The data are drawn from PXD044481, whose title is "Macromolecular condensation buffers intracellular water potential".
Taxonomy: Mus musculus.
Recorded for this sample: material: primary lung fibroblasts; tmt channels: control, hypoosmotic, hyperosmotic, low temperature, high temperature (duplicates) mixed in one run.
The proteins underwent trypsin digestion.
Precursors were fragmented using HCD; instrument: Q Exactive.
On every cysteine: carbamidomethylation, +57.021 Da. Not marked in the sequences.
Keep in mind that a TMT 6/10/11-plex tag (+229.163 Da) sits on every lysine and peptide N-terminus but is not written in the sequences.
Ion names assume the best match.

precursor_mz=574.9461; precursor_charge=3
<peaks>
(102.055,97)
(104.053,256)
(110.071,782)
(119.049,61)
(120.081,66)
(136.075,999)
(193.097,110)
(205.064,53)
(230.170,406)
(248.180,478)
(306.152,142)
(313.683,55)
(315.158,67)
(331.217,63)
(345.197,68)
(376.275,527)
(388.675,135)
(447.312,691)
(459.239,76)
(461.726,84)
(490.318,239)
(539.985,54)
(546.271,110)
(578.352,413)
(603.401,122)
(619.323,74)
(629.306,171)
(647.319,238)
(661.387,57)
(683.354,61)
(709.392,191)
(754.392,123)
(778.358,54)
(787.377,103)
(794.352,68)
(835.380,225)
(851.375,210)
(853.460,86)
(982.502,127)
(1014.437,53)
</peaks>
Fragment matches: 104.053 is imm. M | 136.075 is imm. Y | 205.064 is int(M[+15.9949]G) | 230.170 is whole tag | 345.197 is b1 | 376.275 is y1 | 447.312 is y2 | 459.239 is b2 | 546.271 is b3 | 578.352 is y3 | 619.323 is a4 | 629.306 is b4-H2O | 647.319 is b4 | 709.392 is y4 | 787.377 is b6-CH4SO | 794.352 is b5 | 851.375 is b6 | 1014.437 is b7
Sequences that fit:
#1 DNSTM[+15.9949]GYMMAK (high, 99%)
Molecular formula: C66[13C]8H121N15[15N]2O23S3
Monoisotopic mass: 1721.8192 Da
Precursor error: -1.6 ppm
Share of listed intensity explained: 59%
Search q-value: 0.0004
Precursor neutral mass: 1721.816 Da
Order not fixed by the main ion series: none